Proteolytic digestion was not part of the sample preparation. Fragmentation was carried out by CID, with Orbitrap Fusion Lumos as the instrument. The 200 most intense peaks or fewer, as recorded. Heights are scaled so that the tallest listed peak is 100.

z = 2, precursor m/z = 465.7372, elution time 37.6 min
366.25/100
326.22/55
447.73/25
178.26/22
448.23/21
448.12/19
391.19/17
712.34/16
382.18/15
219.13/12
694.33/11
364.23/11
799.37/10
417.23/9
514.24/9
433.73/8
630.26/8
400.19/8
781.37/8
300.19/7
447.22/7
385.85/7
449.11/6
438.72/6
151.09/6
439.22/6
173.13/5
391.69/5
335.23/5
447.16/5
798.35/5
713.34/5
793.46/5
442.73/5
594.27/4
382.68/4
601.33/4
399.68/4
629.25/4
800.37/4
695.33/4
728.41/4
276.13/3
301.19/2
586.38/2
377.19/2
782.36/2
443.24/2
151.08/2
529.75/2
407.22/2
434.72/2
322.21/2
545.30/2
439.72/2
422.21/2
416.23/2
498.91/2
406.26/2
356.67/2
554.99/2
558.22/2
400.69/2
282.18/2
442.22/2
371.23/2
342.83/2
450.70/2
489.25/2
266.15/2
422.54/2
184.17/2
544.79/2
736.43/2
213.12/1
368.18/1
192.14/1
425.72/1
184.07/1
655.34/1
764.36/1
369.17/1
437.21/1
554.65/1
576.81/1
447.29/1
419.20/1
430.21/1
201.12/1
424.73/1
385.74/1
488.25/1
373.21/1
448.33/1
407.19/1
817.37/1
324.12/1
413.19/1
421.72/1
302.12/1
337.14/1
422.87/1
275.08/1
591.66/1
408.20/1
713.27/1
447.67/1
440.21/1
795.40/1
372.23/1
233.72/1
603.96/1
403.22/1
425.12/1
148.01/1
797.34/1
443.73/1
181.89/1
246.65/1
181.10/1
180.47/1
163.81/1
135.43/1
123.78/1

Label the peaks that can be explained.
| m/z | ion |
|---|---|
| 201.12 | y2-H2O |
| 219.13 | y2 |
| 276.13 | b2 |
| 356.67 | b6 2+ |
| 391.19 | b7-H2O 2+ |
| 391.69 | b7-H2O 2+ iso1 |
| 400.19 | b7 2+ |
| 400.69 | b7 2+ iso1 |
| 413.19 | b3 |
| 417.23 | y4 |
| 437.21 | internal HTPT |
| 514.24 | b4 |
| 594.27 | b5-NH3 |
| 655.34 | y6 |
| 694.33 | b6-H2O |
| 695.33 | b6-H2O iso1 |
| 712.34 | b6 |
| 713.34 | b6 iso1 |
| 781.37 | b7-H2O |
| 799.37 | b7 |
| 800.37 | b7 iso1 |

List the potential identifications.
FQHTPTSI 95%

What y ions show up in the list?
y2, y4 and y6.

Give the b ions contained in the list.
b2, b3, b4, b6 and b7.

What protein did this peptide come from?
Inactive histone-lysine N-methyltransferase 2E (KMT2E, Q8IZD2), residues 206 to 213.